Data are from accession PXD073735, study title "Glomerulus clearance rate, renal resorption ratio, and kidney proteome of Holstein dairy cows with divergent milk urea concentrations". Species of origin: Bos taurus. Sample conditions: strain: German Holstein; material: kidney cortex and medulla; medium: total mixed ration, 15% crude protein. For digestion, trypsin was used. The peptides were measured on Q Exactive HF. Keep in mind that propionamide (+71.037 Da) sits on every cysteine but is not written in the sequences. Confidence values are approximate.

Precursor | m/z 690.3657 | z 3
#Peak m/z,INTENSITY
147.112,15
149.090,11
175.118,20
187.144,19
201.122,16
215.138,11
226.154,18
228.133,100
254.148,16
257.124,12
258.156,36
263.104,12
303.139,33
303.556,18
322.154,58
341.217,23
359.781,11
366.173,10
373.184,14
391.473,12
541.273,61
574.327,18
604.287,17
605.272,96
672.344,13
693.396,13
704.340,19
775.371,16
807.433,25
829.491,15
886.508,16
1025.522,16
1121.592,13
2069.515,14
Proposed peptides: {"LNLPKPQQIDFAVPAN(deam)M(ox)R": "90%"}
Modifications: deamidation on N16 and oxidation on M17 | Precursor mass error: -1.1 ppm | Matched intensity: 66% | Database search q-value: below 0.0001 | Source protein: Persulfide dioxygenase ETHE1, mitochondrial (ETHE1, Q3T094) | Position in protein: 229-246 | Measured neutral mass: 2068.075 Da | Residues whose order the peaks leave open: L1-N2, P4-D10, P14-N16
Fragment annotation: 175.12 y1, 226.15 internal PK, 228.13 b2, 257.12 internal QQ, 258.16 y2-CH4SO, 263.10 internal DF, 303.14 y5++, 322.15 y2, 341.22 b3, 373.18 y3-CH4SO, 541.27 y5-CH4SO, 574.33 b10++, 605.27 y5, 704.34 y6, 775.37 y7